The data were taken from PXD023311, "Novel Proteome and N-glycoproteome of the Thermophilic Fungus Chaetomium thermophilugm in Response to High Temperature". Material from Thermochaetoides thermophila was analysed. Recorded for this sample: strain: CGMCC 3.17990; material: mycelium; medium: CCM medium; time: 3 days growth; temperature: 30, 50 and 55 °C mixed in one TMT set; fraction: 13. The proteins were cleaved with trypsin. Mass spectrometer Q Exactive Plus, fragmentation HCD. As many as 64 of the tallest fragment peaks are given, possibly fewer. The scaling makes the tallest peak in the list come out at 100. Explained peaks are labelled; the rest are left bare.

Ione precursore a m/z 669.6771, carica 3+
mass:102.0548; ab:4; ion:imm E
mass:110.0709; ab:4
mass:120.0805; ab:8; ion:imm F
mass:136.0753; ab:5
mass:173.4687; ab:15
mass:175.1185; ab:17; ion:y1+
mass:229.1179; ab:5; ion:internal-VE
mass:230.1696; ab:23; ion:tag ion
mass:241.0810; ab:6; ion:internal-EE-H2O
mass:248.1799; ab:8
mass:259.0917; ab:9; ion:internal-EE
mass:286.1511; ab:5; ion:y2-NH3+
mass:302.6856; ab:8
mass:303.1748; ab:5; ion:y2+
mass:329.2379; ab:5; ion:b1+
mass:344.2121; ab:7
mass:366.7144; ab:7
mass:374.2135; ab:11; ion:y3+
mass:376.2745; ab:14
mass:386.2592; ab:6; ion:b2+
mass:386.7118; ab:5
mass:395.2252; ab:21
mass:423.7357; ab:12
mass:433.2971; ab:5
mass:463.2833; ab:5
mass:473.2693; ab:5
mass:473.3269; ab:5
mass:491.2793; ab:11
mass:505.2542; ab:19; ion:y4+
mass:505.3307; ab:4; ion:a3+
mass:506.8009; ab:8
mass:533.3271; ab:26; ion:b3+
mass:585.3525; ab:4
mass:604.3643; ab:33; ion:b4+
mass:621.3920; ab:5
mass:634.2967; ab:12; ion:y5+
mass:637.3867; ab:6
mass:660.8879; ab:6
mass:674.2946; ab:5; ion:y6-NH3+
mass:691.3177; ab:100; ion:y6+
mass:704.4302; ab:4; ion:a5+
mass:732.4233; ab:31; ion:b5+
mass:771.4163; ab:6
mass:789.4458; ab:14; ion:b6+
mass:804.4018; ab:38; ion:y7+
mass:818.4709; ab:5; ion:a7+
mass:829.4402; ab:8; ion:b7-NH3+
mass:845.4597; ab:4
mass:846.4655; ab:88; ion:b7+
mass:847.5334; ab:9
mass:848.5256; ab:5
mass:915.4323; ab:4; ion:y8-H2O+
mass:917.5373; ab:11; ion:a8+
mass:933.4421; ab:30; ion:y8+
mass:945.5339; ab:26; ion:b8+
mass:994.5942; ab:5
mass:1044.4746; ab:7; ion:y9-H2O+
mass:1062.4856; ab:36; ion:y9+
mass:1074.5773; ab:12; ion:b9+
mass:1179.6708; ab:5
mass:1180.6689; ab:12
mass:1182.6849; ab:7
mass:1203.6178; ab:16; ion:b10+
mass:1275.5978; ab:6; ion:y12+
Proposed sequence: [TMT6plex]-VGFAQGGVEELGEMAQR, probability 99%
Theoretical neutral mass: 2006.0094 Da | Explained intensity: 74% | Bonds covered: 16 of 16 | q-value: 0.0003 | Protein match: RING-type E3 ubiquitin transferase (CTHT_0068020, G0SGY6) | Location: 471-487 | Precursor neutral mass: 2006.009 Da | Order taken from the database: none